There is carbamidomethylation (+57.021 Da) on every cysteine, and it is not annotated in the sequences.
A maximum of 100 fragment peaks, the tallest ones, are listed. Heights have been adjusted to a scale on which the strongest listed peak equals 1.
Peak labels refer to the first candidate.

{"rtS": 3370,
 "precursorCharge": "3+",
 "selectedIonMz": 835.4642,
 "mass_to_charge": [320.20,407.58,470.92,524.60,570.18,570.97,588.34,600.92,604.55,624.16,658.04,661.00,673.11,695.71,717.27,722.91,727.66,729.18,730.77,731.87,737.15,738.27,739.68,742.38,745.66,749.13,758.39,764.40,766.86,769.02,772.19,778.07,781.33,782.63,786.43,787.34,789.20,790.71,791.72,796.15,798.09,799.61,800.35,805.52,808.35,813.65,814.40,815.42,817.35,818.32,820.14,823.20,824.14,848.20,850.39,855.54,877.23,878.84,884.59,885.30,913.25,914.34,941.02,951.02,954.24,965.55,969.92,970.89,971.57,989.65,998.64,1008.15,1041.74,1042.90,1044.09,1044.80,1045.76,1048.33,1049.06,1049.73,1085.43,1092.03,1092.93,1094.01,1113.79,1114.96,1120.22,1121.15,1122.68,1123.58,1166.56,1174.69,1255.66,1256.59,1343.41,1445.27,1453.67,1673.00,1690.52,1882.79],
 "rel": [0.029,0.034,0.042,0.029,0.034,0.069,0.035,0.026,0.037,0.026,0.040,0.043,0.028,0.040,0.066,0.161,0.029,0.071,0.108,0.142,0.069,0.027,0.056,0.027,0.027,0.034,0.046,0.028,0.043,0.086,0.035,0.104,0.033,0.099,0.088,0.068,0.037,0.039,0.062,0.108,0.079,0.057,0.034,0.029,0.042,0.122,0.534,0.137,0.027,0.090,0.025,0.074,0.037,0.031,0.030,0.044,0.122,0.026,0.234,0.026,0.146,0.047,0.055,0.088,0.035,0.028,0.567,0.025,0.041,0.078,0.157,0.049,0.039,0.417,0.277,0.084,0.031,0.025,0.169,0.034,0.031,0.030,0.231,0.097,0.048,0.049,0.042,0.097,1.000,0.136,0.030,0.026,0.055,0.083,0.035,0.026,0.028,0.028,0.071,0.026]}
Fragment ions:
717.27 y6
814.40 y7 +P
913.25 y8 +V
1255.66 y11 +NVE
799.61 y14^2 +TIK
884.59 y16^2 +LG
941.02 y17^2 +I
998.64 y18^2 +D
1049.06 y19^2 +T
1122.68 y20^2 +F
624.16 b5
737.15 b6 +I
850.39 b7 +L
731.87 b13^2
951.02 b17^2
1114.96 b20^2 +SQL
722.91 b13-18^2
796.15 b14^2 or y7-18
738.27 b6 13C
815.42 y7 13C
914.34 y8 13C
Peptide matches:
1. LM[+15.9949]FTDILGTIKNVEVPISQLEK, 0.99
Theoretical neutral mass: 2503.3608 Da
Precursor mass error: +4.0 ppm
Bonds covered: 14 of 21
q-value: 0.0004
Protein match: Glutamine synthetase (C8U37_111101, A0A2T5IJL2)
Organism: Trichococcus patagoniensis

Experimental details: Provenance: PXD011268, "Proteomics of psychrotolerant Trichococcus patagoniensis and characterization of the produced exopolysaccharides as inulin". The sample was sourced from Trichococcus patagoniensis. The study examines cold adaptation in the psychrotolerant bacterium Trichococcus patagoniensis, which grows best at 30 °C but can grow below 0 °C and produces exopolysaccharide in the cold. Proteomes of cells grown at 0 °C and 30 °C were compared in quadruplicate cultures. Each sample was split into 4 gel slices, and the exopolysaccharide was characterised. Sample details: strain: DSM 18806T; material: cells; treatment: growth at 0 °C; extract: French press lysate, in-gel tryptic digest; fraction: gel slice c. Proteolytic enzyme: trypsin. The peptide ions were fragmented by CID; the mass spectrometer was LTQ Orbitrap. Fragment masses are of low resolution, good to about 0.5 m/z.